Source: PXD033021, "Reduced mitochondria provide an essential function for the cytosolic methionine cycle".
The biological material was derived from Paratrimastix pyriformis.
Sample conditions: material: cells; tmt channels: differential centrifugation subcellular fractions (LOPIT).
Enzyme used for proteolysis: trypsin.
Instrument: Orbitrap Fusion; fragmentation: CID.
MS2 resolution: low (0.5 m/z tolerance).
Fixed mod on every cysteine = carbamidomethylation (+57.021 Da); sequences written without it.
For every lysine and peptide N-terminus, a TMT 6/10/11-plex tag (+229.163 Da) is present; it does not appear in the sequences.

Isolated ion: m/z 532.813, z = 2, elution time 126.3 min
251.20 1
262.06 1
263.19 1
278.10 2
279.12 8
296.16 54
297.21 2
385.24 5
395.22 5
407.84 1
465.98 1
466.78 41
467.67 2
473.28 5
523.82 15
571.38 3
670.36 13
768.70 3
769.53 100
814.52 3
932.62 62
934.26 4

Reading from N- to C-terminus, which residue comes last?
Asparagine, i.e. N.

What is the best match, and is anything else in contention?
IIDVVYN
Assignment confidence: very strong

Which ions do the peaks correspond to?
278.10 [y2-H2O] | 279.12 [y2-NH3] | 296.16 [y2] | 395.22 [y3] | 523.82 [parent-H2O^2] | 571.38 [b3] | 670.36 [b4] | 769.53 [b5] | 932.62 [b6]

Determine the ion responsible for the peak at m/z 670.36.
m/z 670.36 is labelled b4, which refers to the first 4 residues (IIDV), charge 1+.

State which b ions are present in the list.
b3, b4, b5 and b6.